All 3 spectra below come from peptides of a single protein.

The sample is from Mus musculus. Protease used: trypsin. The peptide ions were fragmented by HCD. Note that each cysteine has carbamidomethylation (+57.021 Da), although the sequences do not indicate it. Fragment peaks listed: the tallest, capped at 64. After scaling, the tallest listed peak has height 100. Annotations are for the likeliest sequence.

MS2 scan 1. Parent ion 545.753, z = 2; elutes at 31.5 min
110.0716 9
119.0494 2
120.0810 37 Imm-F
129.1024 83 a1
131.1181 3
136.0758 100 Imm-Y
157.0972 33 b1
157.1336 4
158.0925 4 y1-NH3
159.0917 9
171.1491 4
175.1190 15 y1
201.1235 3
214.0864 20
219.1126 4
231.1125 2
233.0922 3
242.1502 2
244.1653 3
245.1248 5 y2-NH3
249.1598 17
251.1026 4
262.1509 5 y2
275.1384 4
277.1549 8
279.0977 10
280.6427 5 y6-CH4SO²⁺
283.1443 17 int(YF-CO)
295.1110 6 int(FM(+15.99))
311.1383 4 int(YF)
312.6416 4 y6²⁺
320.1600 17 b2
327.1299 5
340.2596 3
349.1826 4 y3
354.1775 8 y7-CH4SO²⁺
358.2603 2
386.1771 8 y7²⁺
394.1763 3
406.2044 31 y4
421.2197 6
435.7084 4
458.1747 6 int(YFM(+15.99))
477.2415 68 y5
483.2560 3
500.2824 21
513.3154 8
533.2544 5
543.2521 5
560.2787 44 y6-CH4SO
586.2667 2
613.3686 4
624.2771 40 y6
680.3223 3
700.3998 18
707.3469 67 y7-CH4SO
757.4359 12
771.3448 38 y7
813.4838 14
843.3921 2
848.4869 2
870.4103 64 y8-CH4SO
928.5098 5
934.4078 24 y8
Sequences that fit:
#1 (+43.01)-IYFM(+15.99)AGSSR 85%

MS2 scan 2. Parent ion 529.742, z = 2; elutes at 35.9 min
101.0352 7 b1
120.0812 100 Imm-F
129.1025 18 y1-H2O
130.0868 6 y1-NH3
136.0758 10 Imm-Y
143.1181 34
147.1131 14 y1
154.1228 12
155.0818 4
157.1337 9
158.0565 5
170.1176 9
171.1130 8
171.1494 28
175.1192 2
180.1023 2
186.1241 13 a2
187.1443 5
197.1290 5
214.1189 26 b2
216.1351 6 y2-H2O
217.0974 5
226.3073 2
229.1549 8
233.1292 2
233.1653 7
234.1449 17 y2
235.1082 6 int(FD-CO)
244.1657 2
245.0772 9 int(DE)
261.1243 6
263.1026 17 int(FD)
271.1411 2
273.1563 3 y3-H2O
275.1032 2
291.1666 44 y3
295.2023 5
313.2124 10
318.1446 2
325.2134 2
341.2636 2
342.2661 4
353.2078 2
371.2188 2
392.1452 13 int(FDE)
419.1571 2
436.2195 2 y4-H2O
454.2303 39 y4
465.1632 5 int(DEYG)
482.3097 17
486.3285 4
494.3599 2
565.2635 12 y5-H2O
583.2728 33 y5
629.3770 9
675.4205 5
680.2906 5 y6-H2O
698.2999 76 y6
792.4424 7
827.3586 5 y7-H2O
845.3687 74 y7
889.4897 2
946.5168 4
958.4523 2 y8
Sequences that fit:
#1 (+43.01)-GLFDEYGSK 90%

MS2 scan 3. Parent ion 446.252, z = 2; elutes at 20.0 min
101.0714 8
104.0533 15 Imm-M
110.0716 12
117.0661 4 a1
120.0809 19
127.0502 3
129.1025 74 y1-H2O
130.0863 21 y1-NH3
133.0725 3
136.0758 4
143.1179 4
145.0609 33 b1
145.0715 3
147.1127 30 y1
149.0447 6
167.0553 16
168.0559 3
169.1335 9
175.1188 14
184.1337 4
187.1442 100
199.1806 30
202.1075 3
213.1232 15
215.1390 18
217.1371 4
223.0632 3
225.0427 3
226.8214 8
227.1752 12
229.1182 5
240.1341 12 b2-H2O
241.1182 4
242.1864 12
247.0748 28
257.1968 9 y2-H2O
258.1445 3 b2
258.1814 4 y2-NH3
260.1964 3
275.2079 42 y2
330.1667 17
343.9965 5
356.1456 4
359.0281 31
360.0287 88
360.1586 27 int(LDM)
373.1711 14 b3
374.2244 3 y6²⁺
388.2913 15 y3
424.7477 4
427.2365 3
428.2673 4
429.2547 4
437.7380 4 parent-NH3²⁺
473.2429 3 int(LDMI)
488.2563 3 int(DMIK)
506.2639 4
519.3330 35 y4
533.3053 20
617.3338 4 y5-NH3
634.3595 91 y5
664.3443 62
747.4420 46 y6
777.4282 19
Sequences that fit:
#1 (+43.01)-TLDMIKK 90%

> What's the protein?
Endoplasmin (Hsp90b1, P08113).

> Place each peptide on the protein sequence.
GLFDEYGSK (396-404), TLDMIKK (468-474), IYFMAGSSR (538-546).

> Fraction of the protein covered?
They account for 25 of the protein's 802 residues (3%).